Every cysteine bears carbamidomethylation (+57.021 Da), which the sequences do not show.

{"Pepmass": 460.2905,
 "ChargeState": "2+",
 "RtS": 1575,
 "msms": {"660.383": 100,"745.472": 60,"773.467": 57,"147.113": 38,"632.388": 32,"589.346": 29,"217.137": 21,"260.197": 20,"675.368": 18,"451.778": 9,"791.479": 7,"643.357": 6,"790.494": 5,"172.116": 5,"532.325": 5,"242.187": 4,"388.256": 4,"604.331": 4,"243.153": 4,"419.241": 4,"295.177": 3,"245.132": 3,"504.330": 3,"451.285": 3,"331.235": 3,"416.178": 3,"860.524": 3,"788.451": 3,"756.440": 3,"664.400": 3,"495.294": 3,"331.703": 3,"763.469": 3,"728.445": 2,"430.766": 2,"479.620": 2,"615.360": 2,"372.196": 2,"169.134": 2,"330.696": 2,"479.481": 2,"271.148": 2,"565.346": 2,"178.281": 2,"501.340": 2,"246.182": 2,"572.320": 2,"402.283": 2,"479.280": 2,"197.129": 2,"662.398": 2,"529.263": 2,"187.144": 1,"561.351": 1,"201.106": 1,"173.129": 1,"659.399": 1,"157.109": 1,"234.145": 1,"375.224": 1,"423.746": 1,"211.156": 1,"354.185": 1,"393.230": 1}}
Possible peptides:
* RVYLGALK: 0.99
Elemental formula: C43H74N12O10 | Precursor error: +1.5 ppm | Share of listed intensity explained: 76% | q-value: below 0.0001 | Residues the ladder does not order: none
Matched peaks: y1 = 147.113, y2 = 260.197, y3 = 331.235, y4 = 388.256, y5 = 501.340, y6 = 664.400, y7 = 763.469, b3 = 419.241, b4 = 532.325, b5 = 589.346, b5^2+ = 295.177, b6 = 660.383, b6^2+ = 330.696, b7 = 773.467, y2-H2O = 242.187, b5-NH3 = 572.320, b6-NH3 = 643.357, b7-NH3 = 756.440, a4 = 504.330, a5 = 561.351, a6 = 632.388, a7 = 745.472, precursor-H2O^2+ = 451.285, precursor-NH3^2+ = 451.778

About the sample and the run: The study covers Homo sapiens and Mus musculus. Recorded for this sample: genotype: JMJD5 wild type. Protein cleavage by trypsin. Which instrument and fragmentation? Orbitrap Fusion Lumos and HCD.